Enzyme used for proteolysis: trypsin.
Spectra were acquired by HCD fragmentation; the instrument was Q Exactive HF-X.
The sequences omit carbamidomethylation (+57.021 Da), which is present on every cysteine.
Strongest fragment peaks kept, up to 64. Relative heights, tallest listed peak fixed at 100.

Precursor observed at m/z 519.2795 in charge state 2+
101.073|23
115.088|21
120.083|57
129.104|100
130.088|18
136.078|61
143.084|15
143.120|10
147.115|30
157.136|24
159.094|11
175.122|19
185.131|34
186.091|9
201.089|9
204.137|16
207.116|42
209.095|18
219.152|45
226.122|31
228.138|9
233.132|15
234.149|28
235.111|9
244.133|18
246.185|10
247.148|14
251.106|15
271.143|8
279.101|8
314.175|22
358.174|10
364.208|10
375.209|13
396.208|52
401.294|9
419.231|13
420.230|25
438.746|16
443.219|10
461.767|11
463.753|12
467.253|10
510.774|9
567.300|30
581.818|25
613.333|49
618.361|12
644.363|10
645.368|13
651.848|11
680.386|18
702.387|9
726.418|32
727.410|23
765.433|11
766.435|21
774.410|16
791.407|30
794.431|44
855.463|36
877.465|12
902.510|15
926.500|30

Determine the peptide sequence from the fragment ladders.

Precursor m/z 519.2795 at 2+ works out to 1036.544 Da neutral mass.

Series: y; read from: C-terminus; start: water plus a proton (19.018):
y1 147.115: +128.097 = K
y2 234.149: +87.034 = S
y3 420.230: +186.081 = W
y4 567.300: +147.070 = F
y5 680.386: +113.086 = L/I
y6 794.431: +114.045 = N
Gap between the last y ion and the whole peptide (MH+): 243.12 = a gap that fits D + K, or G + W, or R + S (order open)

b ladder, starting at 1.007 for a proton, read from the N-terminus:
b2 244.133: +243.126 = a gap that fits D + K, or R + S (order open)
b3 358.174: +114.041 = N

Sequence with mass gaps: [243.126]NLFWSK. Each L may be isoleucine.

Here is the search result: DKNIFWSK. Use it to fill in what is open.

DK accounts for the 243.126 gap (calc. 243.122).
Peptide mass: 1036.534 Da (calculated).

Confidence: high, 90%
Explained peaks: 120.08: imm. F, 129.10: y1-18, 130.09: y1-17, 147.12: y1, 159.09: imm. W, 226.12: b2-18, 234.15: y2, 244.13: b2, 358.17: b3, 375.21: internal NIF, 420.23: y3, 461.77: y7^2, 510.77: prec-17^2, 567.30: y4, 680.39: y5, 794.43: y6
Further peaks fit a co-eluting peptide: AYGTPYKEEDILR [z=3] - 175.12: y1, 235.11: b2, 401.29: y3, 645.37: y5, 774.41: y6, 902.51: y7